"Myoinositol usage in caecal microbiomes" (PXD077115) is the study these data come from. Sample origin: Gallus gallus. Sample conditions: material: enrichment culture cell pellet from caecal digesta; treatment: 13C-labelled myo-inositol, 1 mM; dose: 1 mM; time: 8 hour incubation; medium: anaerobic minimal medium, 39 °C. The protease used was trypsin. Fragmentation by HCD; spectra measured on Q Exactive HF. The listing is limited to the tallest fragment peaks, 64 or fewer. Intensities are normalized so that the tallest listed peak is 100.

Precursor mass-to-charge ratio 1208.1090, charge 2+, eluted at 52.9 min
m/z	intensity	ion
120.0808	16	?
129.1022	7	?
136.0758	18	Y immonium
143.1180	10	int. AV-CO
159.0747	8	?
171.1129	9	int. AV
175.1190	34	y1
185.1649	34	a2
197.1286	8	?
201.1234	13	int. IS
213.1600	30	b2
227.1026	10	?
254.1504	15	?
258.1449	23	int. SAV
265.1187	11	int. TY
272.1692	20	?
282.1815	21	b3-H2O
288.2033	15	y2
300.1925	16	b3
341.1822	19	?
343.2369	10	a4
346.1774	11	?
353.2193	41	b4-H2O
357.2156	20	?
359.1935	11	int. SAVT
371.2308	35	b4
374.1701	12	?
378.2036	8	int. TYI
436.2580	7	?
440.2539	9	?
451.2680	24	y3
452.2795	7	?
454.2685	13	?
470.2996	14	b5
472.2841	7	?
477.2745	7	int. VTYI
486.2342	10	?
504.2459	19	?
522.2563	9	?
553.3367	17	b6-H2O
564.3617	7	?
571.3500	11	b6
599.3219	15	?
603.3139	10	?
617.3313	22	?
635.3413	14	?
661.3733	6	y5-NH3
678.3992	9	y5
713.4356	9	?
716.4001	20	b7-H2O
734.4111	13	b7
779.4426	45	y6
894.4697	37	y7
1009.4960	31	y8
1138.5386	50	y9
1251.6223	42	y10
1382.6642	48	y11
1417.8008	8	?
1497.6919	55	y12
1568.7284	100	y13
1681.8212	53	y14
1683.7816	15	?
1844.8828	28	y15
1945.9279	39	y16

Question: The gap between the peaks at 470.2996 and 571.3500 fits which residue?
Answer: The peaks are 101.0504 apart, matching threonine (T) with residue mass 101.0477.

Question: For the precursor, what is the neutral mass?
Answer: Using (m/z − 1.00728) × 2, the mass is 2414.203 Da.

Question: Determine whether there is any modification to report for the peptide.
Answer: None.

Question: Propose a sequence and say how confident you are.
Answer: VISAVTYIADMLEDDTNLYLR [secure]